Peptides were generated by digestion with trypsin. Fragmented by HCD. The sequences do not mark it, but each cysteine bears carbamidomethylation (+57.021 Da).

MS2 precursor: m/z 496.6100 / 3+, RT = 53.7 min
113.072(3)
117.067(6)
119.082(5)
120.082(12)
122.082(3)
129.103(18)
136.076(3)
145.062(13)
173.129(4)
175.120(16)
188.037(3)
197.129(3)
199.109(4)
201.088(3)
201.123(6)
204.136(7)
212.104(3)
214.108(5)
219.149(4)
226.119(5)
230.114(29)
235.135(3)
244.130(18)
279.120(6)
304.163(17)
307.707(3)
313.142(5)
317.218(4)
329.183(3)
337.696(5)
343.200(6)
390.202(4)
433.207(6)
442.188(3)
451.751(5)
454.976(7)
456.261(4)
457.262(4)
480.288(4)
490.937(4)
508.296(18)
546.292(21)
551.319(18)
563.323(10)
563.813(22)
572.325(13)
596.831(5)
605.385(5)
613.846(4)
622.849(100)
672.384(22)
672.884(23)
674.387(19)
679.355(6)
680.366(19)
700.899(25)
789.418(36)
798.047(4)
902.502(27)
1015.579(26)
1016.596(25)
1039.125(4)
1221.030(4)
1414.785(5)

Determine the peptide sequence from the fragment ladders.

The precursor at m/z 496.6100, charge 3+, has a neutral mass of 1486.808 Da.

Take water plus a proton (19.018) as the start and read the y series from the C-terminus:
y1 175.120: +156.102 = R
y2 304.163: +129.043 = E
y3 433.207: +129.044 = E
y4 546.292: +113.085 = L/I
y5 674.387: +128.095 = K
y6 789.418: +115.031 = D
y7 902.502: +113.084 = L/I
y8 1015.579: +113.077 = L/I
From: last y ion; to: whole peptide (MH+); difference: 472.24 = an unassigned stretch

Reading the b ions from the N-terminus, with a proton (1.007) as the start:
b2 145.062: +144.055 = a gap that fits G + S (order open)
b3 244.130: +99.068 = V

b 244.130 plus y 1015.579 differs from the neutral mass plus two protons by 229.11 = a gap that fits Q + T (order open)

Putting the steps together: (144.055 Da)V(229.11 Da)LLDKLEER. This is not a full sequence. Mass does not tell L from I, so L stands for either.

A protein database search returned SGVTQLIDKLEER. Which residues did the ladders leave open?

The gap of 144.055 is SG, calculated 144.053.
The gap of 229.11 is TQ, calculated 229.106.
Calculated mass 1486.799 Da; observed 1486.808 Da.

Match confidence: 99%
Fragment ions: 175.120: y1 | 304.163: y2 | 433.207: y3 | 546.292: y4 | 674.387: y5 | 337.696: y5^2+ | 789.418: y6 | 902.502: y7 | 451.751: y7^2+ | 1015.579: y8 | 508.296: y8^2+ | 572.325: y9^2+ | 622.849: y10^2+ | 672.384: y11^2+ | 700.899: y12^2+ | 145.062: b2 | 244.130: b3 | 329.183: y5-NH3^2+ | 563.323: y9-H2O^2+ | 563.813: y9-NH3^2+ | 613.846: y10-H2O^2+ | 226.119: b3-H2O | 117.067: a2 | 490.937: precursor-NH3^3+ | 173.129: internal-VT-CO | 201.123: internal-VT | 212.104: internal-TQ-H2O | 230.114: internal-TQ | 343.200: internal-TQL | 672.884: y11^2+ isotope